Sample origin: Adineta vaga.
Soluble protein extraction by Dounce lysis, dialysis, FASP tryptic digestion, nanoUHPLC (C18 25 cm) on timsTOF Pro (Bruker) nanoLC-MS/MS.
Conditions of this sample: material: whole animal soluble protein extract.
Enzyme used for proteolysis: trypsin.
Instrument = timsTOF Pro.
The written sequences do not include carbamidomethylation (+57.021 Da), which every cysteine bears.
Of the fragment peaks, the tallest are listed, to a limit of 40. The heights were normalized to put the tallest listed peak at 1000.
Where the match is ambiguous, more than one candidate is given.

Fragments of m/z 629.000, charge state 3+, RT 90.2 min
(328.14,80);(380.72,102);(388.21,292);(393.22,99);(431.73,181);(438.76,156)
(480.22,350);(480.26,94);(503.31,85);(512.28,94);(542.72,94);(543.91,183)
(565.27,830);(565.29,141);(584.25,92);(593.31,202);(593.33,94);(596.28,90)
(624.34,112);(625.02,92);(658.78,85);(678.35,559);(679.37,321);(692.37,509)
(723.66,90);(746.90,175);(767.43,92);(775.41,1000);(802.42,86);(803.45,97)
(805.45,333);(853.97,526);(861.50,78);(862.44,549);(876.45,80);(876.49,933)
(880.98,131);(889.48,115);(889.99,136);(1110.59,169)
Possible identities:
* DNLHIVLAFSPIGDAFR: 99%
Formula: C87H133N23O24
Backbone bonds with an ion: 10 of 16
Measured neutral mass: 1883.978 Da
Explained peaks:
m/z 775.41: y7
m/z 876.49: b8
m/z 565.27: y5
m/z 678.35: y6
m/z 862.44: y8
m/z 692.37: b6
m/z 480.22: b4
m/z 805.45: b7
m/z 388.21: y7++
m/z 593.31: b5
m/z 431.73: y8++
m/z 746.90: b14++
m/z 1110.59: b10
m/z 438.76: b8++
m/z 393.22: y3
m/z 512.28: b9++